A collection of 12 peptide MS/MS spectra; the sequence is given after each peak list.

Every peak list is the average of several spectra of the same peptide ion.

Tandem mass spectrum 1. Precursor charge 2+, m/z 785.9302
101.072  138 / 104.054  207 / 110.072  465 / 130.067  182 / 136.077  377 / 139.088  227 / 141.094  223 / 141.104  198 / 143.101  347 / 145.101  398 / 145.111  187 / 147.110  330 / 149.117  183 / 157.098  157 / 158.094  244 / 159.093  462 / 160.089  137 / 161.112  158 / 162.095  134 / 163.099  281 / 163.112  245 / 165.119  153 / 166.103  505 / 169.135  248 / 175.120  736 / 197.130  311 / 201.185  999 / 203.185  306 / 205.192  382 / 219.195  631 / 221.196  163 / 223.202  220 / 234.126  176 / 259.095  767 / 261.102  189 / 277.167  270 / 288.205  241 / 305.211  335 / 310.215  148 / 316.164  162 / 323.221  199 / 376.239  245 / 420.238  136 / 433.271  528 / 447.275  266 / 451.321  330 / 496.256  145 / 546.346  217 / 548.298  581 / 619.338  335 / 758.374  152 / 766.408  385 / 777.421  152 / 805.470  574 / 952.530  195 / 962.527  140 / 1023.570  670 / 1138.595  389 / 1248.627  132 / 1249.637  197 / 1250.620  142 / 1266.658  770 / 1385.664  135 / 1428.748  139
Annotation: y1 = 175.12, y4 = 496.26, y7 = 805.47, y8 = 952.53, y9 = 1023.57, y10 = 1138.60, b1 = 433.27, b2 = 548.30, b3 = 619.34, b4 = 766.41, b6 = 962.53, y1-NH3 = 158.09, y3-NH3 = 316.16, precursor-NH3 2+ = 777.42, int(PVL) = 310.22, immonium Q = 101.07, immonium Y = 136.08, intact tag = 305.21
Possible peptides:
1) [+304.2054]-QDAFPVLYTGR, 0.99
Modified residues: an iTRAQ 8-plex tag on the N-terminus | Formula: C65[13C]7H111N18[15N]O20 | Backbone bonds with an ion: 7 of 10 | Organism: Escherichia coli

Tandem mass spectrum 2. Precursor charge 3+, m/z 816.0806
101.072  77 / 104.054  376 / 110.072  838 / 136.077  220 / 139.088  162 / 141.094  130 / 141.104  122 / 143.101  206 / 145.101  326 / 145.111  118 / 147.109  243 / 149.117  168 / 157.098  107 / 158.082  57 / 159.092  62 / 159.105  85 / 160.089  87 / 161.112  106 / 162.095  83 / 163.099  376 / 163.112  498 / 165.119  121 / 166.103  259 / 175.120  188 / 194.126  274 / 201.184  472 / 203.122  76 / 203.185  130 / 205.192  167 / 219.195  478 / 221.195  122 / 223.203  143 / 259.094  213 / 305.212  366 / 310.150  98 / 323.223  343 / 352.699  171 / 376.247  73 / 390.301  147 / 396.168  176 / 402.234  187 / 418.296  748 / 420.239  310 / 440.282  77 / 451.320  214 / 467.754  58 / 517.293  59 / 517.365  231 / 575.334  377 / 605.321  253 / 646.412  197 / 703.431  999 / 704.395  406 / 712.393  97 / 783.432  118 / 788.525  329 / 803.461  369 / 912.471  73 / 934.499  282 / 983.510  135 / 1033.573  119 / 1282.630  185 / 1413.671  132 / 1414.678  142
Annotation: y1 = 175.12, y5 = 575.33, y6 = 712.39, y7 = 783.43, y8 = 912.47, y9 = 983.51, y13 = 1282.63, y14 = 1413.67, b1 = 420.24, b3 = 605.32, b4 = 704.40, b5 = 803.46, b6 = 934.50, b7 = 1033.57, immonium M = 104.05, immonium H = 110.07, intact tag = 305.21, y14 M+1 = 1414.68
Possible peptides:
1) [+304.2054]-N[+0.9840]ANVVMVMGGNAAEAHPVGFR, 0.95
2) [+304.2054]-NAN[+0.9840]VVMVMGGNAAEAHPVGFR, 0.05
The site of the modification is ambiguous.
Modified residues: an iTRAQ 8-plex tag on the N-terminus and deamidation on N1 | Formula: C98[13C]7H168N31[15N]O31S2 | Backbone bonds with an ion: 13 of 20 | Organism: Escherichia coli

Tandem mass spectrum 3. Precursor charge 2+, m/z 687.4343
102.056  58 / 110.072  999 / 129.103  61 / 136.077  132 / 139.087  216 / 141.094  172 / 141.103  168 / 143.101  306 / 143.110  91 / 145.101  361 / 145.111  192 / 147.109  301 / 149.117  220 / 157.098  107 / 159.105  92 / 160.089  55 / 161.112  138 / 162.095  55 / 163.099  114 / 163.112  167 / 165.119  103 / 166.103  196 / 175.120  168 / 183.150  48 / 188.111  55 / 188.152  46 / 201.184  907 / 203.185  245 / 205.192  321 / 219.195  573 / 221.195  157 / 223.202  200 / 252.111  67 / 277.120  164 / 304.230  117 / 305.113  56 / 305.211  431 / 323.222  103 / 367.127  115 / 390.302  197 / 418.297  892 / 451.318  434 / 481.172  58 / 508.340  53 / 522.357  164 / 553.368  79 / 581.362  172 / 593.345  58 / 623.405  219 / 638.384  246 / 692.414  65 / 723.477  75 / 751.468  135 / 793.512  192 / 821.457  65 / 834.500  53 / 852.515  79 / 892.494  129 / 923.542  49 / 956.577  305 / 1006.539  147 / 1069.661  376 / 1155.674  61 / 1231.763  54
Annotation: y1 = 451.32, y2 = 522.36, y3 = 623.41, y5 = 793.51, y6 = 956.58, b1 = 418.30, b2 = 581.36, b3 = 638.38, b4 = 751.47, b5 = 852.52, b5-H2O = 834.50, a1 = 390.30, a2 = 553.37, a4 = 723.48, immonium Y = 136.08, intact tag = 305.21
Possible peptides:
1) [+304.2054]-IYGITAK[+304.2054], 0.99
Modified residues: an iTRAQ 8-plex tag on the N-terminus and an iTRAQ 8-plex tag on K7 | Formula: C50[13C]14H108N14[15N]2O16 | Backbone bonds with an ion: 6 of 6 | Organism: Escherichia coli

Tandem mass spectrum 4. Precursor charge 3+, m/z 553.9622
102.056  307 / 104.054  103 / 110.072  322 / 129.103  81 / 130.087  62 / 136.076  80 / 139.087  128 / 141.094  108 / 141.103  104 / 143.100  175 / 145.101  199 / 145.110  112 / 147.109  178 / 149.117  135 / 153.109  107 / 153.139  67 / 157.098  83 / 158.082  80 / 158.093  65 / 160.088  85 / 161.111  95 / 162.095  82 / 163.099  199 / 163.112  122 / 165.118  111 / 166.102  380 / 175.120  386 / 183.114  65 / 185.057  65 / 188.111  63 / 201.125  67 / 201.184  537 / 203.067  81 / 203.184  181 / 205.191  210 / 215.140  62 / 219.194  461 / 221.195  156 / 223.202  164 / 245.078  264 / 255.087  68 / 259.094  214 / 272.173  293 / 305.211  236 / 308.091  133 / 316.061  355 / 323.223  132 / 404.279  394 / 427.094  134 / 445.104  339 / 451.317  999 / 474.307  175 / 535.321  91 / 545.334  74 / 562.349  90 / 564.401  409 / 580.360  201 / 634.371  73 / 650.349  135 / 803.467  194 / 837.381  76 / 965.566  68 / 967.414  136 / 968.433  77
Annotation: y1 = 451.32, y2 = 580.36, b1 = 404.28, b2 = 535.32, b3 = 650.35, y2-H2O = 562.35, immonium E = 102.06, immonium M = 104.05, intact tag = 305.21
Possible peptides:
1) [+304.2054]-VMDSN[+0.9840]DLEK[+304.2054], 0.99
Modified residues: an iTRAQ 8-plex tag on the N-terminus, deamidation on N5 and an iTRAQ 8-plex tag on K9 | Formula: C56[13C]14H118N16[15N]2O25S | Backbone bonds with an ion: 5 of 8 | Organism: Escherichia coli

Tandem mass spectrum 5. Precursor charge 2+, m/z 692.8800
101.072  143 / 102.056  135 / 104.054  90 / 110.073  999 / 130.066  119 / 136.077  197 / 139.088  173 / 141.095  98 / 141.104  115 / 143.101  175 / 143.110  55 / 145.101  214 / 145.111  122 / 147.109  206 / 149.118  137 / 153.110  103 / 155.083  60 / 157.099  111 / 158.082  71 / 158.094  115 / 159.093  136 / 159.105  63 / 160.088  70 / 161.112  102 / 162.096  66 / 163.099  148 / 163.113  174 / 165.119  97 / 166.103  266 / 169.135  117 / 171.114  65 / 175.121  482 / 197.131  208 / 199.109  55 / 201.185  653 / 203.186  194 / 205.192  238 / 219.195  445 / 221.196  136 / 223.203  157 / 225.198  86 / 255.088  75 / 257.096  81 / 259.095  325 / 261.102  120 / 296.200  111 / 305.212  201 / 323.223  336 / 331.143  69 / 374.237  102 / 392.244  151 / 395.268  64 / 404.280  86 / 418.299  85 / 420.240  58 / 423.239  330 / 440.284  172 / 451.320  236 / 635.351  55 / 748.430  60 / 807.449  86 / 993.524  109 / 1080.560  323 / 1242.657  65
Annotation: y1 = 175.12, y3 = 423.24, y7 = 807.45, y8 = 993.52, b1 = 392.24, b3 = 635.35, b4 = 748.43, y1-NH3 = 158.09, immonium W = 159.09, intact tag = 305.21
Possible peptides:
1) [+304.2054]-SWGLVDTFR, 0.90
Modified residues: an iTRAQ 8-plex tag on the N-terminus | Formula: C57[13C]7H97N16[15N]O17 | Backbone bonds with an ion: 6 of 8 | Organism: Escherichia coli

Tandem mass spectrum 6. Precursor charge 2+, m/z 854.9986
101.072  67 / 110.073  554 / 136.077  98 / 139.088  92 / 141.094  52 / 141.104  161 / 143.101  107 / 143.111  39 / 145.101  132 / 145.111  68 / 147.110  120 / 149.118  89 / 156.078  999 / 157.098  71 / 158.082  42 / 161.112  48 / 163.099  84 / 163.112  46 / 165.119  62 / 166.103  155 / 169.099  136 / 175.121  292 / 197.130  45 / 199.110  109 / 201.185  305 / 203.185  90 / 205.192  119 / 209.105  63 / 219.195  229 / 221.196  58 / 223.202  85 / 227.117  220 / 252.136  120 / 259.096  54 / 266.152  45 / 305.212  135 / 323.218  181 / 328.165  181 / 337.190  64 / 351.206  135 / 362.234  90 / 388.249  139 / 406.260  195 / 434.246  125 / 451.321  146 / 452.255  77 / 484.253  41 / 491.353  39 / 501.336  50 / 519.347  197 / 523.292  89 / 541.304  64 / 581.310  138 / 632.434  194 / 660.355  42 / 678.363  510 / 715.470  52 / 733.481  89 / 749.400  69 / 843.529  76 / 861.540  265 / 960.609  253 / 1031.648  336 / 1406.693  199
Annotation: y1 = 156.08, y2 = 227.12, y3 = 328.17, y5 = 484.25, y6 = 581.31, y7 = 678.36, y8 = 749.40, b1 = 406.26, b2 = 519.35, b3 = 632.43, b4 = 733.48, b5 = 861.54, b6 = 960.61, b7 = 1031.65, y2-H2O = 209.11, y7-H2O = 660.36, b2-H2O = 501.34, b4-H2O = 715.47, b5-H2O = 843.53, a2 = 491.35, int(AP-CO) = 141.10, int(GV) = 157.10, int(AP) = 169.10, int(PPG) = 252.14, int(APP) = 266.15, int(PPGV) = 351.21, int(PPGVT) = 452.26, int(PPGVTA) = 523.29, immonium Q = 101.07, immonium H = 110.07, intact tag = 305.21
Possible peptides:
1) [+304.2054]-TLLTQVAPPGVTAH, 0.99
Modified residues: an iTRAQ 8-plex tag on the N-terminus | Formula: C70[13C]7H129N20[15N]O22 | Backbone bonds with an ion: 12 of 13 | Organism: Escherichia coli

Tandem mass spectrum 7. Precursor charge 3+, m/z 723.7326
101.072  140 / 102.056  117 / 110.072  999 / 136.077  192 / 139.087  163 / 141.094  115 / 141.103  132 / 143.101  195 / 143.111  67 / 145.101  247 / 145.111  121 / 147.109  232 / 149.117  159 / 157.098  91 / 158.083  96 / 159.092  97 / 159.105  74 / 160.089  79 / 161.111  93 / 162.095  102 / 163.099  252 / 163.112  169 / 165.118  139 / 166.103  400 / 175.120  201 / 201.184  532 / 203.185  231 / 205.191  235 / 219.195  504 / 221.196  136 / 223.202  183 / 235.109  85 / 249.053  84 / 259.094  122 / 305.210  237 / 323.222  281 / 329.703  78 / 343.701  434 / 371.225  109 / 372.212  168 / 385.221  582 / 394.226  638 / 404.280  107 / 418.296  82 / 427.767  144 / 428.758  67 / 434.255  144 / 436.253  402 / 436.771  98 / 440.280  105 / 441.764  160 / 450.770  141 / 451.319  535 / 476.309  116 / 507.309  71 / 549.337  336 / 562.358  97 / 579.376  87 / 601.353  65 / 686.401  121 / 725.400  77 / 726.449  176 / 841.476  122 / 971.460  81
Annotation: y1 = 451.32, y2 = 579.38, y3 = 726.45, y4 = 841.48, b1 = 436.25, b2 = 549.34, b3 = 686.40, b3 2+ = 343.70, b4 2+ = 394.23, b5 2+ = 450.77, b6 2+ = 507.31, y2-NH3 = 562.36, b4-H2O 2+ = 385.22, b5-H2O 2+ = 441.76, immonium Q = 101.07, immonium E = 102.06, immonium H = 110.07, intact tag = 305.21
Possible peptides:
1) [+304.2054]-MIHTLLGEEN[+0.9840]FQK[+304.2054], 0.99
Modified residues: an iTRAQ 8-plex tag on the N-terminus, deamidation on N10 and an iTRAQ 8-plex tag on K13 | Formula: C83[13C]14H157N23[15N]2O28S | Backbone bonds with an ion: 10 of 12 | Organism: Escherichia coli

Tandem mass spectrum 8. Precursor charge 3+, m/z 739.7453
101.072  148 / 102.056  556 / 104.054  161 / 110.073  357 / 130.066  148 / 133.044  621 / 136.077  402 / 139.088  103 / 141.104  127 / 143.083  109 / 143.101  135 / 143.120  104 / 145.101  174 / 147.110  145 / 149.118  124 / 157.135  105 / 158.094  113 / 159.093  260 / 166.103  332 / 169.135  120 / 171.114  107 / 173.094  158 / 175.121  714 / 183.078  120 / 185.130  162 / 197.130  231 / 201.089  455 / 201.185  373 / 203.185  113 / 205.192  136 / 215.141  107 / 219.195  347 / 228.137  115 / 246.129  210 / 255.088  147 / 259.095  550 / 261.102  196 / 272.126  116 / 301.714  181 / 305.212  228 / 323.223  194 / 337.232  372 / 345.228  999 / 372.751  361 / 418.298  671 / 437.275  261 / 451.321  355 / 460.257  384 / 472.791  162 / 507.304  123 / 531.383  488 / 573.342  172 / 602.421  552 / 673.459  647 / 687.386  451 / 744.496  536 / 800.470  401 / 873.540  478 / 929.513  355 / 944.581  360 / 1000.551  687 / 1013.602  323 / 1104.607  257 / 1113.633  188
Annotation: y1 = 175.12, y3 = 345.23, y4 = 460.26, y5 = 573.34, y6 = 687.39, y7 = 800.47, y8 = 929.51, y9 = 1000.55, y10 = 1113.63, b1 = 418.30, b2 = 531.38, b3 = 602.42, b4 = 673.46, b5 = 744.50, b6 = 873.54, b7 = 944.58, b8 = 1104.61, y1-NH3 = 158.09, int(AA) = 143.08, int(AV-CO) = 143.12, int(IA-CO) = 157.14, int(AV) = 171.11, int(AE-CO) = 173.09, int(AE-H2O) = 183.08, int(IA) = 185.13, int(AE) = 201.09, int(LN) = 228.14, int(AAE) = 272.13, immonium E = 102.06, immonium C(cam) = 133.04, intact tag = 305.21
Possible peptides:
1) [+304.2054]-LIAAAEAC[+57.0215]IAELNLN[+0.9840]AVR, 0.99
Modified residues: an iTRAQ 8-plex tag on the N-terminus, carbamidomethylation on C8 and deamidation on N15 | Formula: C89[13C]7H165N26[15N]O30S | Backbone bonds with an ion: 16 of 17 | Organism: Escherichia coli

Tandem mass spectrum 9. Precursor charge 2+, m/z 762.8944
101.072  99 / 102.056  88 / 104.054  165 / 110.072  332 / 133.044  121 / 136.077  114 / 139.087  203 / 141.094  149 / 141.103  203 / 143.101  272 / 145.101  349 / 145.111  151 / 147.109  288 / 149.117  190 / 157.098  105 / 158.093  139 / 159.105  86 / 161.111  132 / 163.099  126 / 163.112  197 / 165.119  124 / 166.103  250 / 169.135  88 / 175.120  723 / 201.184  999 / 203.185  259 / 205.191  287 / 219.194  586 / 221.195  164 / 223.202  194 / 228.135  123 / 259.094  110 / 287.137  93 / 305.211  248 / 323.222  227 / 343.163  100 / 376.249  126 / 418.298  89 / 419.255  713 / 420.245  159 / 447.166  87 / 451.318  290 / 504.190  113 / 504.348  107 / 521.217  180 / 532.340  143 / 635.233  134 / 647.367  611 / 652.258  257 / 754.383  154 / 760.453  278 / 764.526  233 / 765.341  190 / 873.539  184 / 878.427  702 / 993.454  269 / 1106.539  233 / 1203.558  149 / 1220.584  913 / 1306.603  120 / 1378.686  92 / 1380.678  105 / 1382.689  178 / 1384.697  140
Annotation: y1 = 175.12, y4 = 521.22, y5 = 652.26, y6 = 765.34, y7 = 878.43, y8 = 993.45, y9 = 1106.54, b1 = 419.26, b2 = 532.34, b3 = 647.37, b4 = 760.45, b5 = 873.54, y1-NH3 = 158.09, y2-NH3 = 287.14, y3-NH3 = 447.17, y4-NH3 = 504.19, y5-NH3 = 635.23, a2 = 504.35, precursor-NH3 2+ = 754.38, immonium E = 102.06, immonium M = 104.05, immonium C(cam) = 133.04, intact tag = 305.21
Possible peptides:
1) [+304.2054]-NLDLIMGC[+57.0215]ER, 0.99
Modified residues: an iTRAQ 8-plex tag on the N-terminus and carbamidomethylation on C8 | Formula: C56[13C]7H109N18[15N]O20S2 | Backbone bonds with an ion: 7 of 9 | Organism: Escherichia coli

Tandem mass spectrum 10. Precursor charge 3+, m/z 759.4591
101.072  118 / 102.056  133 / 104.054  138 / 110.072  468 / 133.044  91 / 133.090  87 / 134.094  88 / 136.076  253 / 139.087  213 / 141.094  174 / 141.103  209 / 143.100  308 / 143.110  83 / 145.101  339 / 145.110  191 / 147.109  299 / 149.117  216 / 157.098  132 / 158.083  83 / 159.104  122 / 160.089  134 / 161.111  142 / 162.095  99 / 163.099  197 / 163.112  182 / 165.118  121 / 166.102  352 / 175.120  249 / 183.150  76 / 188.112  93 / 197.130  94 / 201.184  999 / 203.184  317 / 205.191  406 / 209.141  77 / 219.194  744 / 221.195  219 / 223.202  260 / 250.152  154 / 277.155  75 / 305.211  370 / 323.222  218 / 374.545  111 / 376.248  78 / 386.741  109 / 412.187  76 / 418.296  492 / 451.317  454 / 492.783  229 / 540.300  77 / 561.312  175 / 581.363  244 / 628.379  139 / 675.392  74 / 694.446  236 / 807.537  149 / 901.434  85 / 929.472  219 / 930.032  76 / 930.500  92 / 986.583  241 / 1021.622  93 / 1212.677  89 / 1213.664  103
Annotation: y1 = 451.32, y5 2+ = 628.38, y10 2+ = 930.03, b1 = 418.30, b2 = 581.36, b3 = 694.45, b4 = 807.54, b6 = 1021.62, immonium E = 102.06, immonium Y = 136.08, intact tag = 305.21
Possible peptides:
1) [+304.2054]-LYLIVDK[+304.2054]ENEK[+304.2054], 0.99
Modified residues: an iTRAQ 8-plex tag on the N-terminus, an iTRAQ 8-plex tag on K7 and an iTRAQ 8-plex tag on K11 | Formula: C83[13C]21H174N23[15N]3O29 | Backbone bonds with an ion: 6 of 10 | Organism: Escherichia coli

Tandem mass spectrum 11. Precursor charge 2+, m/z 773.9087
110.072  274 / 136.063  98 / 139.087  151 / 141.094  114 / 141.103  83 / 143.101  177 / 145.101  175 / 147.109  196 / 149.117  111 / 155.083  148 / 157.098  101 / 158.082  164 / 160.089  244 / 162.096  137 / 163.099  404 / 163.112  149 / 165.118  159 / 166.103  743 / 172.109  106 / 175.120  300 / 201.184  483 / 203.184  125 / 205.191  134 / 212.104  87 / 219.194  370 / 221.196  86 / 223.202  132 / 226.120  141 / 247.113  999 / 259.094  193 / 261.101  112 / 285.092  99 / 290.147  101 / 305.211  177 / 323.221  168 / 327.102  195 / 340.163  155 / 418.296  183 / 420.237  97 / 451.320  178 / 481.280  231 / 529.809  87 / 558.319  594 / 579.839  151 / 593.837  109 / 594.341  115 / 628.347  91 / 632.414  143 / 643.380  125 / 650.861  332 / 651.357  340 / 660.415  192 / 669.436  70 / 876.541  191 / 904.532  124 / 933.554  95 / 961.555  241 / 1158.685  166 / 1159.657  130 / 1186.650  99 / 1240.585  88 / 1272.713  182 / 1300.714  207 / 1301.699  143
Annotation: y2 = 247.11, b4 = 660.42, b6 = 904.53, b7 = 961.56, b7 2+ = 481.28, b8 2+ = 529.81, b9 2+ = 558.32, b10 2+ = 593.84, b11 = 1300.71, b11 2+ = 650.86, b4-NH3 = 643.38, a4 = 632.41, a6 = 876.54, a7 = 933.55, a11 = 1272.71, int(GPG) = 212.10, int(GAP) = 226.12, int(PGAN) = 340.16, intact tag = 305.21, b10 2+ M+1 = 594.34, b11 2+ M+1 = 651.36, b11 M+1 = 1301.70
Possible peptides:
1) [+304.2054]-RAGAPFGPGANPM, 0.99
Modified residues: an iTRAQ 8-plex tag on the N-terminus | Formula: C61[13C]7H107N20[15N]O18S | Backbone bonds with an ion: 7 of 12 | Organism: Escherichia coli

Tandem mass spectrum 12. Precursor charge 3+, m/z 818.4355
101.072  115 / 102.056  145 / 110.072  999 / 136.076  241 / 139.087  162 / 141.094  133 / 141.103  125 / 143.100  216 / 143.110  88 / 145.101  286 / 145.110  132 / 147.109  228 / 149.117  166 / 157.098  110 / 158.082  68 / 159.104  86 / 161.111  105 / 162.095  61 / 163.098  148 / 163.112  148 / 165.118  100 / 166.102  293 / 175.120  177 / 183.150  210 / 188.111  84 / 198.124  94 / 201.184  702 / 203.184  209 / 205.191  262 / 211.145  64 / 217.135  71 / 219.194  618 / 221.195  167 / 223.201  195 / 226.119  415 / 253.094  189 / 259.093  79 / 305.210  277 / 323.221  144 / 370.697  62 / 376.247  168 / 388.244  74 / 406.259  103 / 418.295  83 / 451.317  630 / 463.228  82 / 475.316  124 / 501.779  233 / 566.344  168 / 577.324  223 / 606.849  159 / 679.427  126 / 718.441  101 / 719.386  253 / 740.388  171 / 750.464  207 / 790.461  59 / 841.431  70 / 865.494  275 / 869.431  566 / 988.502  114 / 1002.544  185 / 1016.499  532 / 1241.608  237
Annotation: y1 = 451.32, y2 = 566.34, y3 = 679.43, y4 = 750.46, y5 = 865.49, y6 = 1002.54, y6 2+ = 501.78, y8 2+ = 606.85, b1 = 406.26, b3 = 577.32, b4 = 740.39, b5 = 869.43, b6 = 1016.50, b8 = 1241.61, a5 = 841.43, a6 = 988.50, int(PL-CO) = 183.15, int(PQ-CO) = 198.12, int(PL) = 211.15, int(PQ) = 226.12, int(HD) = 253.09, int(PLHD) = 463.23, immonium Q = 101.07, immonium E = 102.06, immonium H = 110.07, immonium Y = 136.08, intact tag = 305.21
Possible peptides:
1) [+304.2054]-TGNYEFPQPLHDALDK[+304.2054], 0.99
Modified residues: an iTRAQ 8-plex tag on the N-terminus and an iTRAQ 8-plex tag on K16 | Formula: C97[13C]14H169N27[15N]2O33 | Backbone bonds with an ion: 12 of 15

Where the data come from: The sample comes from Escherichia coli. Which fragmentation method? HCD.